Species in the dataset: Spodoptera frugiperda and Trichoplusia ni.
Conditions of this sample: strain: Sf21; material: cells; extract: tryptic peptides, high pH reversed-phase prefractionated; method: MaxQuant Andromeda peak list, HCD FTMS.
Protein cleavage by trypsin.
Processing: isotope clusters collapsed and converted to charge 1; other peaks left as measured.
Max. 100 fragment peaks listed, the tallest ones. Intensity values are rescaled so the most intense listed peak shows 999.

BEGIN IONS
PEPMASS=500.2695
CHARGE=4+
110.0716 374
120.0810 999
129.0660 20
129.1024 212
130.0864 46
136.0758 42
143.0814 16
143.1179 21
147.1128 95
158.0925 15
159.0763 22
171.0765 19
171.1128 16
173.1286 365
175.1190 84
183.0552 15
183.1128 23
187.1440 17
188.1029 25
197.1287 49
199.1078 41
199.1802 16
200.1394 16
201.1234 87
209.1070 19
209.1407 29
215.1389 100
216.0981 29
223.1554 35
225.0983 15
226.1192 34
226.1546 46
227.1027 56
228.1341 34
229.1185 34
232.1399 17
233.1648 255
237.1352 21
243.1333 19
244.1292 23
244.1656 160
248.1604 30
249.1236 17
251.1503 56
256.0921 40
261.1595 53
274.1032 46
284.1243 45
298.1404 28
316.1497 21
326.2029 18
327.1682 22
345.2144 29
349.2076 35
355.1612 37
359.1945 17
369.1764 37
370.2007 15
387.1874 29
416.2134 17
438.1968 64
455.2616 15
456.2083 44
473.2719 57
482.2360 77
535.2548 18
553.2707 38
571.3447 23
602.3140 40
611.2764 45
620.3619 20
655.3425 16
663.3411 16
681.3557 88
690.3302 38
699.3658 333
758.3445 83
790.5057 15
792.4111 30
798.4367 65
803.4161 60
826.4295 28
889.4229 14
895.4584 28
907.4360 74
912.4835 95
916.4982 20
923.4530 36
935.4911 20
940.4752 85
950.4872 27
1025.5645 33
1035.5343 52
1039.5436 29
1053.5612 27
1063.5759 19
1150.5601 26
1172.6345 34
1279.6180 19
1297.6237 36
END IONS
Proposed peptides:
  FLNTSHIHLHVPEGATPK, high, 99%
Modifications: none
Elemental formula: C91H140N26O25
Theoretical neutral mass: 1997.0483 Da
Error: +0.3 ppm
Measured neutral mass: 1997.049 Da
Residues the ladder does not order: F1-L2, N3-H8, G14-A15
Fragment assignments:
y1: 147.11
y2: 244.17
y3: 345.21
y5: 473.27
y6: 602.31
y7: 699.37
y8: 798.44
y9: 935.49
b2: 261.16
b8: 950.49
b9: 1063.58
y1-H2O: 129.10
y1-NH3: 130.09
y2-H2O: 226.15
y5-H2O: 455.26
y5-H2O++: 228.13
y7-H2O: 681.36
a2: 233.16
int. GA: 129.07
int. TP-CO: 171.11
int. NT-CO: 188.10
int. VP: 197.13
int. TP: 199.11
int. HV-CO: 209.14
int. NT: 216.10
int. HI-CO: 223.16
int. SH: 225.10
int. PE: 227.10
int. HV: 237.14
int. HI: 251.15
int. PEG: 284.12
int. GATP: 327.17
int. PEGA: 355.16
int. LNTS: 416.21
int. PEGAT: 456.21
immonium H: 110.07
immonium F: 120.08